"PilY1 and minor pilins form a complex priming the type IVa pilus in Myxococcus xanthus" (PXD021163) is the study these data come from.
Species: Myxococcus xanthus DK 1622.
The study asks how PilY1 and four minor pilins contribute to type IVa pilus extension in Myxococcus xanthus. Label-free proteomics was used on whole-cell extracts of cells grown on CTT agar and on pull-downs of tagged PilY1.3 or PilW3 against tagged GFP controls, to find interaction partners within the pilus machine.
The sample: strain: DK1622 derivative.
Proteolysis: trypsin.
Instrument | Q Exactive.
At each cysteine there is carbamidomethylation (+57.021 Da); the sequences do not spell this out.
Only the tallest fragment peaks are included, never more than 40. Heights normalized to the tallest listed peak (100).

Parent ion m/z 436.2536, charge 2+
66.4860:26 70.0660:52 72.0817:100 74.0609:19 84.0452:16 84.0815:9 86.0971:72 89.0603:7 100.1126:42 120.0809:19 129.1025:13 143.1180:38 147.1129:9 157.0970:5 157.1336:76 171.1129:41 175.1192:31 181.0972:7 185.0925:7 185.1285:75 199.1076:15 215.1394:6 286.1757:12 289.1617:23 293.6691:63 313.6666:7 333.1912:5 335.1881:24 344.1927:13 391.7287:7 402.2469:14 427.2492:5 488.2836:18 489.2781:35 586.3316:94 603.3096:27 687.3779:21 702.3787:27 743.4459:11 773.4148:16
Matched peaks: y1 +R (175.1192), y3 +GG (289.1617), y4 +I (402.2469), y5 +S (489.2781), y6 +P (586.3316), y6^2+ (293.6691), y7 +T (687.3779), y7^2+ (344.1927), b2 +AL (185.1285), b3 +T (286.1757), y7-H2O^2+ (335.1881), y8-H2O^2+ (391.7287), a2 (157.1336), parent-H2O^2+ (427.2492), internal IG-CO (143.1180), internal PS-CO (157.0970), internal IG (171.1129), internal TP-H2O (181.0972), internal PS (185.0925), internal TP (199.1076), internal LT (215.1394), imm P (70.0660), imm T (74.0609), imm L/I (86.0971)
Candidate sequences: {"ALTPSIGGR": 0.99}
Error: +0.4 ppm | Explained intensity: 68% | Bonds covered: 6 of 8 | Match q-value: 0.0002 | Organism: Myxococcus xanthus | Observed mass: 870.493 Da